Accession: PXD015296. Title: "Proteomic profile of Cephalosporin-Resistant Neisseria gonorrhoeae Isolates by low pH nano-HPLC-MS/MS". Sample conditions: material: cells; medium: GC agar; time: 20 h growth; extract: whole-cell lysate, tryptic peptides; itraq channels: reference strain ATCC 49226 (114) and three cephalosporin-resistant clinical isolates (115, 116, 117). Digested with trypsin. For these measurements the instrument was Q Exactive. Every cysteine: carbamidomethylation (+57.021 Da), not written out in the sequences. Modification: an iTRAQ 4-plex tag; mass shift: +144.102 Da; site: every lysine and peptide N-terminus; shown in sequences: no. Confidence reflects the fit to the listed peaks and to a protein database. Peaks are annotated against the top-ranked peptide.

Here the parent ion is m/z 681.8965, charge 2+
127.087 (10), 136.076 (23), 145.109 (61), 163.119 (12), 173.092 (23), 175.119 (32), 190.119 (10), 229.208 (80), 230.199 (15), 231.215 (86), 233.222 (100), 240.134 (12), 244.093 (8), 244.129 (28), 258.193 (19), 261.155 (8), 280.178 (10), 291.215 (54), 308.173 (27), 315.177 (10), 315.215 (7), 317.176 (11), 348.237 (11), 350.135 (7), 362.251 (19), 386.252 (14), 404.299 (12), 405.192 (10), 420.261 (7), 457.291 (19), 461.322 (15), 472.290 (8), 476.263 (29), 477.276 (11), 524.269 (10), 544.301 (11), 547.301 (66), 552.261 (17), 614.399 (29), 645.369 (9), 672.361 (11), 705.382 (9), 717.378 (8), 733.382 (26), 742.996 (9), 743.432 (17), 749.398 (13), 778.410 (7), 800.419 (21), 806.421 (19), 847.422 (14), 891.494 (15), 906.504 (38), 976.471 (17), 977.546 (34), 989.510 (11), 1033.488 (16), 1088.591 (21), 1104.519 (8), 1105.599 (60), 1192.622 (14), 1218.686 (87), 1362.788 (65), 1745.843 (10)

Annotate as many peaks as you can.
175.119: y1 +R, 614.399: y6, 906.504: y8 +YE, 977.546: y9 +A, 1105.599: y10 +Q, 258.193: b1 +L, 386.252: b2 +Q, 457.291: b3 +A, 749.398: b5 +YE, 806.421: b6 +G, 544.301: y10-H2O 2+, 230.199: a1, 1362.788: precursor, 350.135: int YEG, 136.076: Y immonium, 145.109: whole tag

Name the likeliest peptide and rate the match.
LQAYEGVVIAR
Reliability: very high

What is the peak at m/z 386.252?
The annotation at m/z 386.252 is b2, which stands for the first 2 residues (LQ), charge 1+.